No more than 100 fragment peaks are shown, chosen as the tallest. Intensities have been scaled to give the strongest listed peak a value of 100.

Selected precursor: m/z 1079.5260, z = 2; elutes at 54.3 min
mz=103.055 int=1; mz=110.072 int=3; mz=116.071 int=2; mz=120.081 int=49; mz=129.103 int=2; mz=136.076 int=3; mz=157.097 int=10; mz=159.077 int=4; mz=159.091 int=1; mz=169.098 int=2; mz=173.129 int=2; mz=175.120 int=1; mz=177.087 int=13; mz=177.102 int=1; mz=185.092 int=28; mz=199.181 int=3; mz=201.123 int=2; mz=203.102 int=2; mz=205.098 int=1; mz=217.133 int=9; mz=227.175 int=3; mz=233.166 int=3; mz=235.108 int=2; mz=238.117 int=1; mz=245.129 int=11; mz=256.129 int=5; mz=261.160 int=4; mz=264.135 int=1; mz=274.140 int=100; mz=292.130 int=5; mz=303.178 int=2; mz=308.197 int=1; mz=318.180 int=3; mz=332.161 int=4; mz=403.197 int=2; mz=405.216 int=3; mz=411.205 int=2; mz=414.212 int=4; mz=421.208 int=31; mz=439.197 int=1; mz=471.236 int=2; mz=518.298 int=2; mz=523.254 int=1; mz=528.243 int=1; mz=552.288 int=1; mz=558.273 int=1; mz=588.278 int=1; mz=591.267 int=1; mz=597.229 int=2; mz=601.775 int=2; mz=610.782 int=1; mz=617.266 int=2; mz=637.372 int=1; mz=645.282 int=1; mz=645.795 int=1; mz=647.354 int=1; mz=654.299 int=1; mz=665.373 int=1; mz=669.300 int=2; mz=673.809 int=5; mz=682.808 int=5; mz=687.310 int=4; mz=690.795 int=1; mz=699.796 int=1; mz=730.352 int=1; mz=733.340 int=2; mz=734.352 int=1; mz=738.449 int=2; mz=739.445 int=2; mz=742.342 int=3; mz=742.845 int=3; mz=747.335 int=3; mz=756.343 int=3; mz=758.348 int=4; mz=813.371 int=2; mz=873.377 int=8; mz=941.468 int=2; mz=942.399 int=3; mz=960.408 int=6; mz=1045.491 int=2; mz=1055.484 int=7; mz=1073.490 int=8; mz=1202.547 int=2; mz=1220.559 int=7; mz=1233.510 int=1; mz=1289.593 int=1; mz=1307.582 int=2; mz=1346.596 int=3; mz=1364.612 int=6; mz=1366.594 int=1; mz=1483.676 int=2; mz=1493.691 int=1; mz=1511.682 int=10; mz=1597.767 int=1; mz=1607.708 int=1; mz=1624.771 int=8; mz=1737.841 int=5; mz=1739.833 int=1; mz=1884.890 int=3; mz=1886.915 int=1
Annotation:
177.09: y2
274.14: y3
421.21: y4
414.21: b3
471.24: b4
558.27: b5
687.31: b6
758.35: b7
873.38: b8
960.41: b9
1073.49: b10
1220.56: b11
610.78: b11 2+
1307.58: b12
654.30: b12 2+
1364.61: b13
682.81: b13 2+
1511.68: b14
756.34: b14 2+
1624.77: b15
1737.84: b16
159.08: y2-H2O
256.13: y3-H2O
403.20: y4-H2O
669.30: b6-H2O
942.40: b9-H2O
1055.48: b10-H2O
528.24: b10-H2O 2+
1202.55: b11-H2O
601.78: b11-H2O 2+
1289.59: b12-H2O
1346.60: b13-H2O
673.81: b13-H2O 2+
747.34: b14-H2O 2+
730.35: a7
1045.49: a10
157.10: internal PS-CO
173.13: internal SI-CO
177.10: internal GF-CO
185.09: internal PS
199.18: internal LI-CO
201.12: internal SI
205.10: internal GF
217.13: internal FP-CO
227.18: internal LI
233.17: internal IF-CO
235.11: internal FS
245.13: internal FP
261.16: internal IF
292.13: internal FSG
318.18: internal GFL
332.16: internal FPS
405.22: internal IFSG
439.20: internal FSGF
110.07: Imm-H
120.08: Imm-F
136.08: Imm-Y
Best candidate: IYHGSEADSIFSGFLIFPSA
Match probability: 0.99
Mods: none
Formula: C102H144N22O30
Theoretical neutral mass: 2157.0419 Da
Precursor error: -2.0 ppm
Matched intensity: 87%
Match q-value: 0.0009
Precursor neutral mass: 2157.037 Da

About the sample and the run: Protease: trypsin. The instrument was Q Exactive HF.